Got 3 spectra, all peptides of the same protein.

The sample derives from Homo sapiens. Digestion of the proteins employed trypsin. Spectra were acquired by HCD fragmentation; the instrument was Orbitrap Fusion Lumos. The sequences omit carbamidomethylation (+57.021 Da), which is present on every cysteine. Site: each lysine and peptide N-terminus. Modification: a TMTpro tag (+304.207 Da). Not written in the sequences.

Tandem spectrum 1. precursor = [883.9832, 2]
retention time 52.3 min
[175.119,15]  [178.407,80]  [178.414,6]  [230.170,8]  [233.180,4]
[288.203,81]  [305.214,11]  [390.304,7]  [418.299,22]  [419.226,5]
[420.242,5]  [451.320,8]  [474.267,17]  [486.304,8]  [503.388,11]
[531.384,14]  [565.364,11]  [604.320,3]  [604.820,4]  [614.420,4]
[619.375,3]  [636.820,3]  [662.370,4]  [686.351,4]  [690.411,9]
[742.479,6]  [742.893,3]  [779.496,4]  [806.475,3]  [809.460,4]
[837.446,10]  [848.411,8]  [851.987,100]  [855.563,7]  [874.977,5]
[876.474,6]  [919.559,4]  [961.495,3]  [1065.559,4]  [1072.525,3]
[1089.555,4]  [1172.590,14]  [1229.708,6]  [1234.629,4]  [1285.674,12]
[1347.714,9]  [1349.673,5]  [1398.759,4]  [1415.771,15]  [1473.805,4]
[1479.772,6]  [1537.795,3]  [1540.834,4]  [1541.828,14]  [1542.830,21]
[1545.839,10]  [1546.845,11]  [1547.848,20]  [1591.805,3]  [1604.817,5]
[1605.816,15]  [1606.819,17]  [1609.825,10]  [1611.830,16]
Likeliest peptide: LIM(ox)QISATDADIR, confident, 99%
Annotated peaks: y1 (175.119), y2 (288.203), y4 (474.267), y8 (848.411), y9 (961.495), y10 (1089.555), y12 (1349.673), b1 (418.299), b2 (531.384), b4 (806.475), b5 (919.559), b11 (1479.772), y10-NH3 (1072.525), y11-CH4SO (1172.590), y12-CH4SO (1285.674), b3-CH4SO (614.420), b4-CH4SO (742.479), b5-CH4SO (855.563), b9-CH4SO (1229.708), b10-NH3 (1347.714), b11-CH4SO (1415.771), a1 (390.304), a2 (503.388), precursor-CH4SO++ (851.987), precursor-H2O++ (874.977), tag ion (305.214)

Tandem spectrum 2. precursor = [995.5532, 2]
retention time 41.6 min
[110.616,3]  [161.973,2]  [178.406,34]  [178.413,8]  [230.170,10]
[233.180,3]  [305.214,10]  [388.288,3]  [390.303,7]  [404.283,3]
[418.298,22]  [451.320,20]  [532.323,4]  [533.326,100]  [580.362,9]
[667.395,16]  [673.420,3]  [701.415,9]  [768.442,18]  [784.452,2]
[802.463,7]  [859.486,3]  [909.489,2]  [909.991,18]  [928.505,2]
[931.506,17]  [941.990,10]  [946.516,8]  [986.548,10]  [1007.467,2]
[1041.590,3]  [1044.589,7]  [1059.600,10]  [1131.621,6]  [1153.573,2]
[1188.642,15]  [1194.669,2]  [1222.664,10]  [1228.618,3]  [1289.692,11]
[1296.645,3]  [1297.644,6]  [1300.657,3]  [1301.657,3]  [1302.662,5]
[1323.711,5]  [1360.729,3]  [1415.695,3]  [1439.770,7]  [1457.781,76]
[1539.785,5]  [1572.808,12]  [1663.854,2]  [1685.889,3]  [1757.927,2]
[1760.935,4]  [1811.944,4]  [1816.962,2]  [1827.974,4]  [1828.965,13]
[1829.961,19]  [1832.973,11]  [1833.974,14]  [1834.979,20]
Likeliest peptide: LDPATGSLYTSEK, confident, 99%
Annotated peaks: y1 (451.320), y2 (580.362), y3 (667.395), y4 (768.442), y5 (931.506), y6 (1044.589), y7 (1131.621), y8 (1188.642), y9 (1289.692), y10 (1360.729), y11 (1457.781), y12 (1572.808), b1 (418.298), b2 (533.326), b4 (701.415), b5 (802.463), b6 (859.486), b7 (946.516), b8 (1059.600), b9 (1222.664), b10 (1323.711), b12 (1539.785), y11-H2O (1439.770), b5-H2O (784.452), b7-H2O (928.505), b8-H2O (1041.590), a1 (390.303), a4 (673.420), a9 (1194.669), precursor-H2O++ (986.548), tag ion (305.214)

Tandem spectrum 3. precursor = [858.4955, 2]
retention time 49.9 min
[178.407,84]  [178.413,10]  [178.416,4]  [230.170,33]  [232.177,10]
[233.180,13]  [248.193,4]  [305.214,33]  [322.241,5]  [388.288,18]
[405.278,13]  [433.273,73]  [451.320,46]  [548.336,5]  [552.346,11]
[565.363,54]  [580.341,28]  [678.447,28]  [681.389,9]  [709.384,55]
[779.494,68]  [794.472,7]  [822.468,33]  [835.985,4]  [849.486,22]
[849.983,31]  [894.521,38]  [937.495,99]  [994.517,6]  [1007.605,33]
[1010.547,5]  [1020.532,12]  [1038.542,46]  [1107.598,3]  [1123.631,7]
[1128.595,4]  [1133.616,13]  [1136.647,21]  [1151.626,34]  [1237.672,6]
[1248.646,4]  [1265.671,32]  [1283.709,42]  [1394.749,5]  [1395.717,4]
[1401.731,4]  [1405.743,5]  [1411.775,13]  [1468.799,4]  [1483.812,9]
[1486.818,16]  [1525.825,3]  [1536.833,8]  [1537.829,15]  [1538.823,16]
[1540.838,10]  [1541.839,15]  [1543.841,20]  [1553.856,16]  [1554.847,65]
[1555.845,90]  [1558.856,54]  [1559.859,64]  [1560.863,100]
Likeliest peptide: QFELDTLNK, confident, 99%
Annotated peaks: y1 (451.320), y2 (565.363), y3 (678.447), y4 (779.494), y5 (894.521), y6 (1007.605), y7 (1136.647), y8 (1283.709), b1 (433.273), b2 (580.341), b3 (709.384), b4 (822.468), b5 (937.495), b6 (1038.542), b7 (1151.626), b8 (1265.671), y2-NH3 (548.336), b6-H2O (1020.532), b7-H2O (1133.616), b8-NH3 (1248.646), a1 (405.278), a2 (552.346), a3 (681.389), a4 (794.472), a6 (1010.547), a7 (1123.631), a8 (1237.672), precursor-H2O++ (849.486), precursor-NH3++ (849.983), tag ion (305.214)

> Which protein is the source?
Protocadherin Fat 1 (FAT1, Q14517).